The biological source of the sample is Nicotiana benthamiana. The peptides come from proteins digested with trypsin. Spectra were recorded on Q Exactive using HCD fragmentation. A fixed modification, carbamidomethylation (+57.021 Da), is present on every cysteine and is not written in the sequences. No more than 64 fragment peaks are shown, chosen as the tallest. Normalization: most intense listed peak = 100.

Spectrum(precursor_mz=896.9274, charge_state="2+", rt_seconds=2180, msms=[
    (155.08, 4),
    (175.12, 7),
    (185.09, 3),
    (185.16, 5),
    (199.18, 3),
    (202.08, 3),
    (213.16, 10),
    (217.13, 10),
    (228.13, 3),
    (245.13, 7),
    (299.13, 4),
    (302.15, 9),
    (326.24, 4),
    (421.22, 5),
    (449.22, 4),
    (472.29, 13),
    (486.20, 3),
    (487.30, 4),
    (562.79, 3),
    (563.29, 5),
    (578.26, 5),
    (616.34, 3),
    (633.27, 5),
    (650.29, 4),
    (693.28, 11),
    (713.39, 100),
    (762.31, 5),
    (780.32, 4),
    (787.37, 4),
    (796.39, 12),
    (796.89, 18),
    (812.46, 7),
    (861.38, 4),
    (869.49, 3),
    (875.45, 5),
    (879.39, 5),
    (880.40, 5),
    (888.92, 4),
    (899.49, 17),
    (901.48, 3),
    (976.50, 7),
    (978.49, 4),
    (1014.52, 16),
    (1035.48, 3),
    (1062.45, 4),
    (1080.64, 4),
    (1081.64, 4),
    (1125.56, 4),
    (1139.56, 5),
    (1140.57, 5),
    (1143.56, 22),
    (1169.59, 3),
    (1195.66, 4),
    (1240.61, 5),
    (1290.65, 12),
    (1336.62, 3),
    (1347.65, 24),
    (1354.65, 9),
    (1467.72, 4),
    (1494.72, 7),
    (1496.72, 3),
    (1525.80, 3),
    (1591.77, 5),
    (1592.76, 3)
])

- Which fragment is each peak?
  {"int(PG)": 155.08, "y1": 175.12, "int(SP)": 185.09, "b2": 202.08, "y2-NH3": 245.13, "b3": 299.13, "int(PFG)": 302.15, "int(PFGF)": 449.22, "y4": 472.29, "b5-NH3": 486.20, "int(PFGFE)": 578.26, "y6": 616.34, "b6-NH3": 633.27, "b6": 650.29, "int(PFGFED)": 693.28, "y7": 713.39, "b7-NH3": 762.31, "y15^2+": 796.39, "y15^2+ isotope": 796.89, "y8": 812.46, "y9": 899.49, "y10": 1014.52, "b10-H2O": 1062.45, "y11-H2O": 1125.56, "y11": 1143.56, "y13": 1347.65, "y14": 1494.72, "y15": 1591.77}

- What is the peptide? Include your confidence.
  NSPFGFEDSVPGSPLSR
Reliability: almost certain, 99%

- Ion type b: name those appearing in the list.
  b2, b3 and b6.

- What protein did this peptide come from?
  Epidermal growth factor receptor substrate 15-like 1 (LOC104247590, A0A1U7YCY5, Nicotiana sylvestris), residues 881 to 897 (shared; other genes: 1).

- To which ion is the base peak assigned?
  That peak, m/z 713.39, is y7: the last 7 residues (PGSPLSR), charge 1+.

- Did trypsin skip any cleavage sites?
  Zero missed sites.